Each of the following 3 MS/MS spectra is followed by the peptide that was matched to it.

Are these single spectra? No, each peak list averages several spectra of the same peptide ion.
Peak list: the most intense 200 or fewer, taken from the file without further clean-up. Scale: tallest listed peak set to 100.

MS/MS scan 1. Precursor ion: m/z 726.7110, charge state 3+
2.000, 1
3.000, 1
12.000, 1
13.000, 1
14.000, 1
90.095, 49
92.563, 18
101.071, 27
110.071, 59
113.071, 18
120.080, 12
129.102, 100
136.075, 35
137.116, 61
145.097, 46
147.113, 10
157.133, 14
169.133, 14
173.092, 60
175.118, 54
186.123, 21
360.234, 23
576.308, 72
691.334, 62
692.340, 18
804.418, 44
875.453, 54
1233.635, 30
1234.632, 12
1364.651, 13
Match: TAIQNTGKMSTGLALDSEGKR
Reliability: probable
Could also be: none in contention
Bond coverage: 8 of 20
Peak identities: 101.071 is imm(Q), 145.097 is a2, 173.092 is b2, 175.118 is y1, 186.123 is GK internal, 360.234 is y3, 576.308 is y5, 691.334 is y6, 692.340 is y6 iso1, 804.418 is y7, 875.453 is y8, 1233.635 is y12, 1234.632 is y12 iso1

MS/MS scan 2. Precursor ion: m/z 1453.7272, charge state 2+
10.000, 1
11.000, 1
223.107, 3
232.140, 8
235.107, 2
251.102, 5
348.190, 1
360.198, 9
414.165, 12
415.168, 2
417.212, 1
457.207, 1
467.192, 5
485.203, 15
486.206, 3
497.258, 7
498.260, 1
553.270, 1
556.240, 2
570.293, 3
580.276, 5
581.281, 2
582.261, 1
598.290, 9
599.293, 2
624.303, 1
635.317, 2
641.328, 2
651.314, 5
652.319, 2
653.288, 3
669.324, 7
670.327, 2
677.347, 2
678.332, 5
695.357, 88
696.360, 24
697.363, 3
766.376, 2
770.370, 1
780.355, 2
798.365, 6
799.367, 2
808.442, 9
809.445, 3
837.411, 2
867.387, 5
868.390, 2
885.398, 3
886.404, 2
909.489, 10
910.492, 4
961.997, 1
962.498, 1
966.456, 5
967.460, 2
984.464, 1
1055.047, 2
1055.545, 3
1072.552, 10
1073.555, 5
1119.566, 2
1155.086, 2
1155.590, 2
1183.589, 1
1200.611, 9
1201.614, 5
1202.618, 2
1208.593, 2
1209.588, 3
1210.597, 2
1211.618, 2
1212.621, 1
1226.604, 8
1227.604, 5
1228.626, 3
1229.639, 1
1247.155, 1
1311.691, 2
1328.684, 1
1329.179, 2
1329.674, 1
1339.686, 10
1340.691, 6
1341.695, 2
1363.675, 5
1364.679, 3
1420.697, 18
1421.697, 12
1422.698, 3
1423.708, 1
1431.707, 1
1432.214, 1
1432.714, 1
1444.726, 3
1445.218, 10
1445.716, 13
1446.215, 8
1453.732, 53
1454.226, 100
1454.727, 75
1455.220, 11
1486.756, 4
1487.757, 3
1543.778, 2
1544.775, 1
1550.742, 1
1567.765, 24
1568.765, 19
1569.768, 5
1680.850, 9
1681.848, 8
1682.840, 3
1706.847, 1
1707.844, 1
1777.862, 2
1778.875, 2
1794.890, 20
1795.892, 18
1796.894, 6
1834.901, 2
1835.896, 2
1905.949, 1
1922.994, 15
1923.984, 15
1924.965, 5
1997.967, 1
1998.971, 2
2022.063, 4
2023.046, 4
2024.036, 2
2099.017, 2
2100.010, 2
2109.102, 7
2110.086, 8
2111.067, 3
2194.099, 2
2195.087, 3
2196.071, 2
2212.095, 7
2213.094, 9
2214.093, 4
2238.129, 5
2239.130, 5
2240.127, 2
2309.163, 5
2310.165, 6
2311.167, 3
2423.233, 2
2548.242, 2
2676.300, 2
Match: SYYALAESVKNIFGYQYTIPTHQGR
Reliability: confident
Could also be: none in contention
Bond coverage: 22 of 24
Peak identities: 223.107 is a2, 232.140 is y2, 235.107 is YA internal, 251.102 is b2, 348.190 is YAL internal, 360.198 is y3, 414.165 is b3, 415.168 is b3 iso1, 457.207 is a4, 467.192 is b4-H2O, 485.203 is b4, 486.206 is b4 iso1, 497.258 is y4, 498.260 is y4 iso1, 556.240 is YQYT internal, 570.293 is a5, 580.276 is b5-H2O, 581.281 is b5-H2O iso1, 598.290 is b5, 599.293 is b5 iso1, 641.328 is a6, 651.314 is b6-H2O, 652.319 is b6-H2O iso1, 669.324 is b6, 670.327 is b6 iso1, 677.347 is y6-H2O, 678.332 is y6-NH3, 695.357 is y6, 696.360 is y6 iso1, 697.363 is y6 iso2, 770.370 is a7, 780.355 is b7-H2O, 798.365 is b7, 799.367 is b7 iso1, 808.442 is y7, 809.445 is y7 iso1, 867.387 is b8-H2O, 868.390 is b8-H2O iso1, 885.398 is b8, 886.404 is b8 iso1, 909.489 is y8, 910.492 is y8 iso1, 961.997 is y16 2+, 962.498 is y16 2+ iso1, 966.456 is b9-H2O, 967.460 is b9-H2O iso1, 984.464 is b9, 1055.047 is y18 2+, 1055.545 is y18 2+ iso1, 1072.552 is y9, 1073.555 is y9 iso1, 1119.566 is y19 2+, 1155.086 is b20 2+, 1155.590 is b20 2+ iso1, 1183.589 is y10-NH3, 1200.611 is y10, 1201.614 is y10 iso1, 1202.618 is y10 iso2, 1208.593 is b11-H2O, 1209.588 is b11-NH3, 1210.597 is b11-NH3 iso1, 1211.618 is y21 2+, 1226.604 is b11, 1227.604 is b11 iso1, 1228.626 is b11 iso2, 1229.639 is b11 iso3, 1247.155 is y22 2+, 1311.691 is a12, 1328.684 is y23 2+, 1329.179 is y23 2+ iso1, 1329.674 is y23 2+ iso2, 1339.686 is b12, 1340.691 is b12 iso1, 1341.695 is b12 iso2, 1363.675 is y11, 1364.679 is y11 iso1, 1420.697 is y12, 1421.697 is y12 iso1, 1422.698 is y12 iso2, 1423.708 is y12 iso3, 1444.726 is parent-H2O 2+, 1445.218 is parent-NH3 2+, 1445.716 is parent-NH3 2+ iso1, 1446.215 is parent-NH3 2+ iso2, 1453.732 is parent 2+, 1454.226 is parent 2+ iso1, 1454.727 is parent 2+ iso2, 1455.220 is parent 2+ iso3, 1486.756 is b13, 1487.757 is b13 iso1, 1543.778 is b14, 1544.775 is b14 iso1, 1550.742 is y13-NH3, 1567.765 is y13, 1568.765 is y13 iso1, 1569.768 is y13 iso2, 1680.850 is y14, 1681.848 is y14 iso1, 1682.840 is y14 iso2, 1706.847 is b15, 1707.844 is b15 iso1, 1777.862 is y15-NH3, 1778.875 is y15-NH3 iso1, 1794.890 is y15, 1795.892 is y15 iso1, 1796.894 is y15 iso2, 1834.901 is b16, 1835.896 is b16 iso1, 1905.949 is y16-NH3, 1922.994 is y16, 1923.984 is y16 iso1, 1924.965 is y16 iso2, 1997.967 is b17, 1998.971 is b17 iso1, 2022.063 is y17, 2023.046 is y17 iso1, 2024.036 is y17 iso2, 2099.017 is b18, 2100.010 is b18 iso1, 2109.102 is y18, 2110.086 is y18 iso1, 2111.067 is y18 iso2, 2194.099 is b19-H2O, 2195.087 is b19-H2O iso1, 2196.071 is b19-H2O iso2, 2212.095 is b19, 2213.094 is b19 iso1, 2214.093 is b19 iso2, 2238.129 is y19, 2239.130 is y19 iso1, 2240.127 is y19 iso2, 2309.163 is b20, 2310.165 is b20 iso1, 2311.167 is b20 iso2

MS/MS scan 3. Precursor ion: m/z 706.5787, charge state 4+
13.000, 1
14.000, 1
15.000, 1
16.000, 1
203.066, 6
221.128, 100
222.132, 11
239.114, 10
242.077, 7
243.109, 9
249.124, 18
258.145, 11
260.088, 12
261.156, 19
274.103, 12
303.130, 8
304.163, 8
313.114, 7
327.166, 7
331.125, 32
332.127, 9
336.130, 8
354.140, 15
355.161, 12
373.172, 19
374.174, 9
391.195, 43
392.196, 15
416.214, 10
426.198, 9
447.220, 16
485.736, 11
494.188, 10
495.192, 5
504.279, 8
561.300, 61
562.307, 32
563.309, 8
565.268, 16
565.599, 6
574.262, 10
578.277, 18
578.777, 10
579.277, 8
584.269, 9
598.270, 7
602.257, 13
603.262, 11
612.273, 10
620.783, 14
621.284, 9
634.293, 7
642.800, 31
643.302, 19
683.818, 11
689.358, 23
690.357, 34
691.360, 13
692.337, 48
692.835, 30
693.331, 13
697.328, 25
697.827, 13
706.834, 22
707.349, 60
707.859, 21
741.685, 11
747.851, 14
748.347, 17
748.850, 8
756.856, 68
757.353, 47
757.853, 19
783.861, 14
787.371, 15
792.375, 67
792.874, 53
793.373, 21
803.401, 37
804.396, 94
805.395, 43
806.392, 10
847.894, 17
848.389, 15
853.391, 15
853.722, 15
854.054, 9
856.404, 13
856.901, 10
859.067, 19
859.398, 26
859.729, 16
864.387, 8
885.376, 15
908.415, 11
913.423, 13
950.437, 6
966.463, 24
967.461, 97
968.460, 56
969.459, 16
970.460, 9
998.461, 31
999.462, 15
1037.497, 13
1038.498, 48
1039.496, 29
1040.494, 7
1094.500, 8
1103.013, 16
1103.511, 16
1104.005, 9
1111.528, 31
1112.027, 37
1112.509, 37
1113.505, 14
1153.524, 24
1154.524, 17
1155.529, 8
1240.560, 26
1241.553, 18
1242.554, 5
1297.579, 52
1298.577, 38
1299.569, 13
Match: TFDTHPEGLNQAEVESAREQHGENK
Reliability: confident
Could also be: none in contention
Bond coverage: 12 of 24
Peak identities: 221.128 is a2, 222.132 is a2 iso1, 239.114 is TH internal, 243.109 is NQ internal, 249.124 is b2, 261.156 is y2, 336.130 is DTH-H2O internal, 354.140 is DTH internal, 373.172 is y3-NH3, 374.174 is y3-NH3 iso1, 447.220 is y4, 574.262 is a5, 578.277 is y10 2+, 578.777 is y10 2+ iso1, 579.277 is y10 2+ iso2, 602.257 is b5, 603.262 is b5 iso1, 612.273 is b11-NH3 2+, 620.783 is b11 2+, 621.284 is b11 2+ iso1, 634.293 is y11-NH3 2+, 642.800 is y11 2+, 643.302 is y11 2+ iso1, 683.818 is y12-NH3 2+, 692.337 is y12 2+, 692.835 is y12 2+ iso1, 693.331 is y12 2+ iso2, 747.851 is y13-H2O 2+, 748.347 is y13-NH3 2+, 748.850 is y13-NH3 2+ iso1, 756.856 is y13 2+, 757.353 is y13 2+ iso1, 757.853 is y13 2+ iso2, 783.861 is y14-NH3 2+, 792.375 is y14 2+, 792.874 is y14 2+ iso1, 793.373 is y14 2+ iso2, 847.894 is y15-NH3 2+, 848.389 is y15-NH3 2+ iso1, 856.404 is y15 2+, 856.901 is y15 2+ iso1, 859.067 is y23 3+, 859.398 is y23 3+ iso1, 859.729 is y23 3+ iso2, 885.376 is b8, 913.423 is y16 2+, 970.460 is a9, 998.461 is b9, 999.462 is b9 iso1, 1094.500 is b10-H2O, 1103.013 is y20-NH3 2+, 1103.511 is y20-NH3 2+ iso1, 1104.005 is y20-NH3 2+ iso2, 1111.528 is y20 2+, 1112.027 is y20 2+ iso1, 1112.509 is b10, 1113.505 is b10 iso1, 1240.560 is b11, 1241.553 is b11 iso1, 1242.554 is b11 iso2

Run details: The specimen is from Escherichia coli. Ion dissociation was performed by HCD.